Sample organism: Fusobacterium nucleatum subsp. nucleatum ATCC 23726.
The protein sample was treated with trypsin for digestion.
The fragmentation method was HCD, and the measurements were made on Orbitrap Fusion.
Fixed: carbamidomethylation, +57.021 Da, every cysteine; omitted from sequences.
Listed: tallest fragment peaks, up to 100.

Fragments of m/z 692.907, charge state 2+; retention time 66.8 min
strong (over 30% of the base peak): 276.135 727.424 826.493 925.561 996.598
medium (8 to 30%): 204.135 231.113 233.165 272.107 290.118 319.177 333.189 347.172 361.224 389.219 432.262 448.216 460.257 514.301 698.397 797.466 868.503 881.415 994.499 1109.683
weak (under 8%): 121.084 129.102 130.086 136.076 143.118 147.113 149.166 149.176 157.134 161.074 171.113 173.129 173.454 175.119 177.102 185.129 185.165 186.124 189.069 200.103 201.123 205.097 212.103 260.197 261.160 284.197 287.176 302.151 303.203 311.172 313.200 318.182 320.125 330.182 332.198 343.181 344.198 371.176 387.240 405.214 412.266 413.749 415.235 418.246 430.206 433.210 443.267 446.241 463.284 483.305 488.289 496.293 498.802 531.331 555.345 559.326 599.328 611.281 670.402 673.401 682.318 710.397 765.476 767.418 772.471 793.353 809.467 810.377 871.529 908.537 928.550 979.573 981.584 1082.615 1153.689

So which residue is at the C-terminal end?
It is lysine (K).

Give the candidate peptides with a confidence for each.
#1 AGFIAVVGRPNVGK [high, 99%]

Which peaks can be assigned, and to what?
y1-H2O 129.102
y1-NH3 130.086
int(AV-CO) 143.118
y1 147.113
int(IA-CO) 157.134
int(AV) 171.113
int(GF-CO) 177.102
int(IA) 185.129
y2-H2O 186.124
y2 204.135
int(GF) 205.097
int(PN) 212.103
int(FI-CO) 233.165
int(FI) 261.160
b3 276.135
int(IAV) 284.197
y3 303.203
int(PNV) 311.172
int(VGR) 313.200
int(GFI) 318.182
int(FIA) 332.198
a4 361.224
b4 389.219
int(VVGR) 412.266
y8++ 413.749
a5 432.262
b5 460.257
y9++ 463.284
y10++ 498.802
y5 514.301
a6 531.331
y11++ 555.345
b6 559.326
y6 670.402
y7-NH3 710.397
y7 727.424
y8-NH3 809.467
y8 826.493
y9-NH3 908.537
y9 925.561
y10-NH3 979.573
y10 996.598
b11 1082.615
y11 1109.683

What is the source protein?
GTPase Era (era, Q8RGM1), residues 3 to 16.

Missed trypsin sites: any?
None.